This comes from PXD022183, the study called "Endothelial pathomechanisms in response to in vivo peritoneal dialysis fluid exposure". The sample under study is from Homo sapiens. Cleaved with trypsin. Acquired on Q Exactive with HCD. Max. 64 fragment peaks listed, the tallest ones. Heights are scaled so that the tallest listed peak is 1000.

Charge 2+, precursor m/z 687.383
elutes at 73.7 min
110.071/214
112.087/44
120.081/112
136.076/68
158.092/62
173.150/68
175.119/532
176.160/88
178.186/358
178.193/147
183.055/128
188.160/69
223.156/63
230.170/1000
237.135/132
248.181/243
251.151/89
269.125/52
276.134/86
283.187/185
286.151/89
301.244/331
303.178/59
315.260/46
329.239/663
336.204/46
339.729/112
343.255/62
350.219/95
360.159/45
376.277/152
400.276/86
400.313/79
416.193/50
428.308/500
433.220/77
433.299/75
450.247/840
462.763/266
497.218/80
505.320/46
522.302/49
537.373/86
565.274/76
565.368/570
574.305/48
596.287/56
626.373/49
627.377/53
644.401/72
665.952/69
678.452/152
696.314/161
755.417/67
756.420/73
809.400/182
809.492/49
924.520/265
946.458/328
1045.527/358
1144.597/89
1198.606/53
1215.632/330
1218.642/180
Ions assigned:
  175.119 y1 +R
  303.178 y2 +Q
  450.247 y3 +F
  565.274 y4 +D
  696.314 y5 +M
  809.400 y6 +I
  946.458 y7 +H
  1045.527 y8 +V
  329.239 b1 +[+229.1629]-V
  428.308 b2 +V
  565.368 b3 +H
  678.452 b4 +I
  339.729 b4++
  809.492 b5 +M
  924.520 b6 +D
  462.763 b6++
  158.092 y1-NH3
  286.151 y2-NH3
  433.220 y3-NH3
  301.244 a1
  400.313 a2
  537.373 a3
  223.156 HI-CO internal
  237.135 VH internal
  251.151 HI internal
  276.134 FQ internal
  350.219 VHI internal
  360.159 IMD internal
  497.218 HIMD internal
  110.071 H immonium
  112.087 R-NH3 immonium
  120.081 F immonium
  230.170 cleaved tag
Candidate: [+229.1629]-VVHIMDFQR
Certainty: near certain, 99%
Mods: a TMT 6/10/11-plex tag on the N-terminus
Theoretical neutral mass: 1372.7488 Da
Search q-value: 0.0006
Protein match: Matrin-3 (MATR3, P43243)
Protein's organism: Homo sapiens
Neutral mass: 1372.751 Da
Order not fixed by the main ion series: none